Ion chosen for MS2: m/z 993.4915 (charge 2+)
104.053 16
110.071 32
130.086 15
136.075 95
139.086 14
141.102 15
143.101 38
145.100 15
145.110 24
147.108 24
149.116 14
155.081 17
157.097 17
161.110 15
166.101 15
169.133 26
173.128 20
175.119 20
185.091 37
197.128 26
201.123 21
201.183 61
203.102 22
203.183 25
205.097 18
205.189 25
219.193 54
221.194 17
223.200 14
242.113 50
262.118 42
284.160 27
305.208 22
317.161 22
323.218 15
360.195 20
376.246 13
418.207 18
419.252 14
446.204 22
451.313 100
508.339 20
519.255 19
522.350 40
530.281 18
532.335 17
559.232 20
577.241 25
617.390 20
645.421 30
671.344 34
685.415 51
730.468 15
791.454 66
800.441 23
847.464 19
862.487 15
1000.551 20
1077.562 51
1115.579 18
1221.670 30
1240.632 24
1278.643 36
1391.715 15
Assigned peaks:
104.053,Imm-M
136.075,Imm-Y
185.091,b2-H2O
203.102,b2
242.113,b3-H2O
262.118,GFG internal
305.208,whole tag
446.204,b5-H2O
451.313,y1
522.350,y2
577.241,b6-H2O
685.415,y3
800.441,y4
1000.551,y6
1115.579,y7
1278.643,y8
1391.715,y9
Putative peptide: TTGFGMIYDSLDYAK[+304.2054], 99%
Error: -3.7 ppm
Backbone bonds with an ion: 9 of 14
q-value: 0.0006
Observed mass: 1984.968 Da
Residues whose order the peaks leave open: G3-M6, S10-L11

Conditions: Peptides were generated by digestion with trypsin. The data come from Q Exactive.